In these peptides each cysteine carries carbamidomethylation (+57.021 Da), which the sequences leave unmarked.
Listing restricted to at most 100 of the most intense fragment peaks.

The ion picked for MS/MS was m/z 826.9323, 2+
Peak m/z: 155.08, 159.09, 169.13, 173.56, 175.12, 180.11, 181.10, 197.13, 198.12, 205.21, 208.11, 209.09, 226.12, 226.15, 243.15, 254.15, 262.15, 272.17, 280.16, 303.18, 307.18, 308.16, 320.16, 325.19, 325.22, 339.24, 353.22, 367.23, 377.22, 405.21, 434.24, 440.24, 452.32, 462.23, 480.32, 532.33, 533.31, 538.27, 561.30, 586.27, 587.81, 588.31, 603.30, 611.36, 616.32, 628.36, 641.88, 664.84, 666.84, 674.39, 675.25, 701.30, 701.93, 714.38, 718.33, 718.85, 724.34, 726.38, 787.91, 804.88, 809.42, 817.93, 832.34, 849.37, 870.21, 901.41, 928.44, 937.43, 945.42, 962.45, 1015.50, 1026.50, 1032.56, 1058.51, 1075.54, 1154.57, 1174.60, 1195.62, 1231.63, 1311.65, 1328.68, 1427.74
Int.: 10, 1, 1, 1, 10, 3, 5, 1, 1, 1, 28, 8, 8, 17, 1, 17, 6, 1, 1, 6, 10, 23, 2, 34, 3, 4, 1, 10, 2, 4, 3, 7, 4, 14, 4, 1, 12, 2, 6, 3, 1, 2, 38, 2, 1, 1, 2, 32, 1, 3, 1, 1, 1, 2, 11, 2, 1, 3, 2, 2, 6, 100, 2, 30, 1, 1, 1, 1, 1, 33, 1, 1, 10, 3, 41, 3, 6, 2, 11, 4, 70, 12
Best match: QPVPGVLLMDYHQR - confident
Mods: none
Calculated monoisotopic mass: 1651.8504 Da
Precursor mass error: -0.2 ppm
Explained intensity: 86%
Bond coverage: 12 of 13
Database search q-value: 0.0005
Precursor neutral mass: 1651.850 Da
Order not shown by the fragments: Q1-P2
Annotation:
| m/z | ion |
|---|---|
| 175.12 | y1 |
| 303.18 | y2 |
| 440.24 | y3 |
| 603.30 | y4 |
| 718.33 | y5 |
| 849.37 | y6 |
| 962.45 | y7 |
| 1075.54 | y8 |
| 538.27 | y8 2+ |
| 1174.60 | y9 |
| 587.81 | y9 2+ |
| 1231.63 | y10 |
| 616.32 | y10 2+ |
| 1328.68 | y11 |
| 664.84 | y11 2+ |
| 1427.74 | y12 |
| 714.38 | y12 2+ |
| 226.12 | b2 |
| 325.19 | b3 |
| 586.27 | y4-NH3 |
| 701.30 | y5-NH3 |
| 832.34 | y6-NH3 |
| 945.42 | y7-NH3 |
| 1058.51 | y8-NH3 |
| 1311.65 | y11-NH3 |
| 208.11 | b2-H2O |
| 209.09 | b2-NH3 |
| 307.18 | b3-H2O |
| 308.16 | b3-NH3 |
| 405.21 | b4-NH3 |
| 462.23 | b5-NH3 |
| 561.30 | b6-NH3 |
| 674.39 | b7-NH3 |
| 1032.56 | b10-H2O |
| 1195.62 | b11-H2O |
| 666.84 | b12-H2O 2+ |
| 198.12 | a2 |
| 817.93 | parent-H2O 2+ |
| 155.08 | PG internal |
| 169.13 | PV-CO internal |
| 197.13 | PV internal |
| 254.15 | VPG internal |
| 353.22 | VPGV internal |
| 367.23 | PGVL internal |
| 480.32 | PGVLL internal |
| 611.36 | PGVLLM internal |
| 588.31 | y9 2+ isotope |

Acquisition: The proteins had been digested by trypsin. MS/MS acquired on Orbitrap Fusion.